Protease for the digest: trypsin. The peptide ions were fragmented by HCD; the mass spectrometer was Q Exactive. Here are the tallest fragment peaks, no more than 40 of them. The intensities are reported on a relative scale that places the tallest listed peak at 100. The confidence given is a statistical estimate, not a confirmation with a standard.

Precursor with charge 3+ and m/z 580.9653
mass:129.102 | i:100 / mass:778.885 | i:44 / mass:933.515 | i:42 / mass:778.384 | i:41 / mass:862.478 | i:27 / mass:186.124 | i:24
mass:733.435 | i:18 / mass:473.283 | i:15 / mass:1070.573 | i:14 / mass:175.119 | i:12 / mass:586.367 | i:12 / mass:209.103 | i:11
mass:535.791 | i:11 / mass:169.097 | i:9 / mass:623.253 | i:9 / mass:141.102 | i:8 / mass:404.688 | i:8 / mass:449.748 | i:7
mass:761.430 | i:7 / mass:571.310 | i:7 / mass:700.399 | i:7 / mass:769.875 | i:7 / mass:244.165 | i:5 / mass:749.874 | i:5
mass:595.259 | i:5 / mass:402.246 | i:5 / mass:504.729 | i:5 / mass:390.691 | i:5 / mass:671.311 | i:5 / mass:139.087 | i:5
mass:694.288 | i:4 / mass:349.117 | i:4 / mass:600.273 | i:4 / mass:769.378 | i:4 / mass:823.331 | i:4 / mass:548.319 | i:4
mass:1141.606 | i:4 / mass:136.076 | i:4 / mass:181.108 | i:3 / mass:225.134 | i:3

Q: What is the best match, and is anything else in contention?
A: GKGGANDAHAEFLAQVR
Probability correct: 0.99
Other candidates: n/a

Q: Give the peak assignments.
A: b2-NH3 at 169.10; y1 at 175.12; int. AH-CO at 181.11; b2 at 186.12; int. AH at 209.10; b3-H2O at 225.13; y3 at 402.25; b9^2 at 404.69; y4 at 473.28; b11^2 at 504.73; y9^2 at 535.79; y10^2 at 571.31; y5 at 586.37; b7 at 600.27; b8 at 671.31; y6 at 733.44; y14^2 at 749.87; y15-H2O^2 at 769.38; y15-NH3^2 at 769.88; y15^2 at 778.38; y15^2+i at 778.89; y7 at 862.48; y8 at 933.52; y9 at 1070.57; y10 at 1141.61

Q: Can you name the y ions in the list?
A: y1, y3, y4, y5, y6, y7, y8, y9, y10, y14 and y15.

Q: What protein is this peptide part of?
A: M18 family aminopeptidase (lap, B5Y7J5, Coprothermobacter proteolyticus), residues 371 to 387.

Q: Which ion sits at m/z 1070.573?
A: m/z 1070.573 is y9: the last 9 residues (HAEFLAQVR), charge 1+.